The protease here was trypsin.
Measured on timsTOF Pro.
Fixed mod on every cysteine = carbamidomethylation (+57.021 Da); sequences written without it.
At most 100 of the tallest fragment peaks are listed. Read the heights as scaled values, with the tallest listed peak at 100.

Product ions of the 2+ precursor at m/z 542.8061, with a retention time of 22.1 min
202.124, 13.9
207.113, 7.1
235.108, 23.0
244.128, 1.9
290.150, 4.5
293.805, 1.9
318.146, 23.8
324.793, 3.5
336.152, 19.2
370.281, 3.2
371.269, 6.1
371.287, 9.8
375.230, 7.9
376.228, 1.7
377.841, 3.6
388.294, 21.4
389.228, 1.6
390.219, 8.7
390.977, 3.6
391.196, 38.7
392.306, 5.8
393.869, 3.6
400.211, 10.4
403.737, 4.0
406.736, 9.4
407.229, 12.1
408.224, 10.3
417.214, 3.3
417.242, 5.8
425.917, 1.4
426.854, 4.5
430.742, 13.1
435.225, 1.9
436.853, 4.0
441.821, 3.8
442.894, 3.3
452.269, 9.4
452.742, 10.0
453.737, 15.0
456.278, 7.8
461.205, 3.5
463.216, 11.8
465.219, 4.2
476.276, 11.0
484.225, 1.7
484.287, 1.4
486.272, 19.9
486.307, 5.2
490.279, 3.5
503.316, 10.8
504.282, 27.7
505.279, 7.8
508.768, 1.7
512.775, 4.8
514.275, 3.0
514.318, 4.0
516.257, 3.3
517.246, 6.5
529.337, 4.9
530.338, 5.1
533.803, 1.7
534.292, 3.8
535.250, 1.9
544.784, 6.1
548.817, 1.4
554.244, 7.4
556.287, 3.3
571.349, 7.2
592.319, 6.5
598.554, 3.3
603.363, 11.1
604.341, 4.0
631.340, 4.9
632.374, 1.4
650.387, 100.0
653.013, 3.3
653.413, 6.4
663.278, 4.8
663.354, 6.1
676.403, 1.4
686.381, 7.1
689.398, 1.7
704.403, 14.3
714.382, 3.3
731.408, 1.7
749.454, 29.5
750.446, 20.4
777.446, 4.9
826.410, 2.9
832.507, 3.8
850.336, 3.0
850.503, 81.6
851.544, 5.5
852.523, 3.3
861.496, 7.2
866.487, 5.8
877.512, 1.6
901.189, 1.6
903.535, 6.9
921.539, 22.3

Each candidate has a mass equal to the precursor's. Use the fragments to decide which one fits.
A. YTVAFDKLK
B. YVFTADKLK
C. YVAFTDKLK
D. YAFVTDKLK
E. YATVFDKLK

Best fit: E
b and y ions matched to peaks: 5 for A, 3 for B, 4 for C, 5 for D and 10 for E.

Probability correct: 0.99
Annotated peaks:
- y3, 388.294
- y4, 503.316
- y5, 650.387
- y6, 749.454
- y6++, 375.230
- y7, 850.503
- y8, 921.539
- b2, 235.108
- b3, 336.152
- b4, 435.225
- y3-H2O, 370.281
- y3-NH3, 371.269
- y5-H2O, 632.374
- y7-NH3++, 417.242
- y8-H2O, 903.535
- y8-H2O++, 452.269
- b3-H2O, 318.146
- b4-H2O, 417.214
- a2, 207.113
- a4, 407.229
- precursor-H2O++, 533.803
- precursor-NH3++, 534.292
- int. DK, 244.128
- int. FDK, 391.196
- int. TVFD, 463.216
- int. FDKL, 504.282